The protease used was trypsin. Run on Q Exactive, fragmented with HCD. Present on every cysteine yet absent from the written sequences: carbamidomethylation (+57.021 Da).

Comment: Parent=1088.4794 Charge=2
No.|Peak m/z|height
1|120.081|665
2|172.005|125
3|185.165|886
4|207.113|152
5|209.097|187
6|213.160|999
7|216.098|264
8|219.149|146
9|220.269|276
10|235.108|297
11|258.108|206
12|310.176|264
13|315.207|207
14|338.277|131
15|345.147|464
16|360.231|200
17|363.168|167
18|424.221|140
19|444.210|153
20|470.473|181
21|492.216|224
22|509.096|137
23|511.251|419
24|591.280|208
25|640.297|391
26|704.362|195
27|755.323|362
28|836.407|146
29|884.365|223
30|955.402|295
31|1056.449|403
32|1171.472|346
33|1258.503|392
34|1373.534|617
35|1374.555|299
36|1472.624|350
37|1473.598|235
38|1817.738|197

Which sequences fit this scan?
IVFSQEVDSDTAEDESNYK
Chance of being right: 99%

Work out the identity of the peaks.
| m/z | ion |
|---|---|
| 120.081 | immonium F |
| 185.165 | a2 |
| 207.113 | int(FS-28) |
| 213.160 | b2 |
| 216.098 | int(SQ) |
| 235.108 | int(FS) |
| 258.108 | int(QE) |
| 310.176 | y2 |
| 360.231 | b3 |
| 363.168 | int(FSQ) |
| 424.221 | y3 |
| 444.210 | int(SQEV) |
| 511.251 | y4 |
| 640.297 | y5 |
| 704.362 | b6 |
| 755.323 | y6 |
| 884.365 | y7 |
| 955.402 | y8 |
| 1056.449 | y9 |
| 1171.472 | y10 |
| 1258.503 | y11 |
| 1373.534 | y12 |

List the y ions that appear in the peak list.
y2, y3, y4, y5, y6, y7, y8, y9, y10, y11 and y12.

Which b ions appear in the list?
b2, b3 and b6.

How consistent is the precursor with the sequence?
Against the calculated m/z of 1088.4819, the error is -2.3 ppm.

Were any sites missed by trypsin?
The peptide contains none.